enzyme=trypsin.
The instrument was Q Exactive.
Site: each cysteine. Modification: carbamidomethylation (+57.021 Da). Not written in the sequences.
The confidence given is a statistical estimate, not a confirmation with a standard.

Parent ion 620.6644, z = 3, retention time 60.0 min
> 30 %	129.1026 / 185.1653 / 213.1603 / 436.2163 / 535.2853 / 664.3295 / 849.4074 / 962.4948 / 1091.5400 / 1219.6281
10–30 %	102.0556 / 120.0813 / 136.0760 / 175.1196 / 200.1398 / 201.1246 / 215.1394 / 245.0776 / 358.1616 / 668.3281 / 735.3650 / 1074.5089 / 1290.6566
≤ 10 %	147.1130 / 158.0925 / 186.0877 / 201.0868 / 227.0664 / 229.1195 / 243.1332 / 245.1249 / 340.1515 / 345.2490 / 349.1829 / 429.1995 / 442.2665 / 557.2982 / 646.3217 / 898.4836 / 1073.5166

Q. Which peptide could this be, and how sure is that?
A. VLEDLAKEINAEVSSSR [99%]

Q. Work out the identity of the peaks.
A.
E immonium: 102.0556
y1-NH3: 158.0925
y1: 175.1196
a2: 185.1653
int NA: 186.0877
int AK: 200.1398
int AE: 201.0868
int DL-CO: 201.1246
b2: 213.1603
int LE-CO: 215.1394
int ED-H2O: 227.0664
int DL: 229.1195
int LE: 243.1332
int ED: 245.0776
y2-NH3: 245.1249
int LED-H2O: 340.1515
y3: 349.1829
int LED: 358.1616
int EDLA: 429.1995
y4: 436.2163
int LAKE: 442.2665
y5: 535.2853
y6-H2O: 646.3217
y6: 664.3295
y7: 735.3650
y8: 849.4074
b8: 898.4836
y9: 962.4948
y10-H2O: 1073.5166
y10-NH3: 1074.5089
y10: 1091.5400
y11: 1219.6281
y12: 1290.6566

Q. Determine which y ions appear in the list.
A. y1, y3, y4, y5, y6, y7, y8, y9, y10, y11 and y12.